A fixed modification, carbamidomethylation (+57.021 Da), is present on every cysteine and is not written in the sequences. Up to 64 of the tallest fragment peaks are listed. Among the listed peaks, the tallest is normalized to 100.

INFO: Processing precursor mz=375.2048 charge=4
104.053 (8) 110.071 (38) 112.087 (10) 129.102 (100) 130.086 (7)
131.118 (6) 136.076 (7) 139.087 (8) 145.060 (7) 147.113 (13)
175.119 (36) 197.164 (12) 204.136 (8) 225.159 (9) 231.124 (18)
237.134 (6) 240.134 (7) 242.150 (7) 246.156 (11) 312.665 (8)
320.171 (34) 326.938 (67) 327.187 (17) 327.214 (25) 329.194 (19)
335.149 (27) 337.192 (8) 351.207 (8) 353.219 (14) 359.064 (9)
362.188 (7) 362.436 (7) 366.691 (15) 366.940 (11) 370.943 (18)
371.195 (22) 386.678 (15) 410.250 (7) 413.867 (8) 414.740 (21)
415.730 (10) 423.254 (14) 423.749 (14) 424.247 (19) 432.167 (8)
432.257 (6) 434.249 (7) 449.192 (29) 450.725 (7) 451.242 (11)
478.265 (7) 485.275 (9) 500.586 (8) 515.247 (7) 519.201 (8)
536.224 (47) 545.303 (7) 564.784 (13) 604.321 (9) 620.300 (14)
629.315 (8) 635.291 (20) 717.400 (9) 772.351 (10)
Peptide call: KIQVEKHVSNCR (almost certain, 99%)
Monoisotopic mass: 1496.7882 Da | Explained intensity: 40% | Protein's organism: Mus musculus | Residues the ladder does not order: K1-Q3
Peak identities:
104.053 (8) [n/a] 110.071 (38) [Imm-H] 112.087 (10) [Imm-R-NH3] 129.102 (100) [n/a] 130.086 (7) [n/a]
131.118 (6) [n/a] 136.076 (7) [n/a] 139.087 (8) [n/a] 145.060 (7) [n/a] 147.113 (13) [n/a]
175.119 (36) [y1] 197.164 (12) [n/a] 204.136 (8) [n/a] 225.159 (9) [b2-NH3] 231.124 (18) [n/a]
237.134 (6) [n/a] 240.134 (7) [n/a] 242.150 (7) [n/a] 246.156 (11) [n/a] 312.665 (8) [n/a]
320.171 (34) [n/a] 326.938 (67) [n/a] 327.187 (17) [n/a] 327.214 (25) [n/a] 329.194 (19) [n/a]
335.149 (27) [y2] 337.192 (8) [n/a] 351.207 (8) [n/a] 353.219 (14) [b3-NH3] 359.064 (9) [n/a]
362.188 (7) [n/a] 362.436 (7) [n/a] 366.691 (15) [n/a] 366.940 (11) [n/a] 370.943 (18) [prec-NH3⁴⁺]
371.195 (22) [prec-NH3⁴⁺ M+1] 386.678 (15) [y6²⁺] 410.250 (7) [n/a] 413.867 (8) [n/a] 414.740 (21) [n/a]
415.730 (10) [n/a] 423.254 (14) [b7-H2O²⁺] 423.749 (14) [b7-NH3²⁺] 424.247 (19) [n/a] 432.167 (8) [y3-NH3]
432.257 (6) [b7²⁺] 434.249 (7) [n/a] 449.192 (29) [y3] 450.725 (7) [y7²⁺] 451.242 (11) [n/a]
478.265 (7) [n/a] 485.275 (9) [QVEK internal] 500.586 (8) [n/a] 515.247 (7) [y8²⁺] 519.201 (8) [y4-NH3]
536.224 (47) [y4] 545.303 (7) [n/a] 564.784 (13) [y9²⁺] 604.321 (9) [n/a] 620.300 (14) [y10-NH3²⁺]
629.315 (8) [n/a] 635.291 (20) [y5] 717.400 (9) [n/a] 772.351 (10) [y6]

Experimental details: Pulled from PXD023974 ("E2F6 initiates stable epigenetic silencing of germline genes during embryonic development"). The sample material stems from Mus musculus. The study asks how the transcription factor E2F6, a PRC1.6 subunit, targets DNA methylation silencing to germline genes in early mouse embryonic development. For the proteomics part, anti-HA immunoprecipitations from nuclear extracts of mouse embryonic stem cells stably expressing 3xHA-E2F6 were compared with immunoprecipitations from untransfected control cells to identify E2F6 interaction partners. Recorded for this sample: strain: E14TG2a embryonic stem cells; material: nuclear extract; genotype: 3xHA-E2F6 expressing; treatment: anti-HA immunoprecipitation. Data acquired on Q Exactive Plus.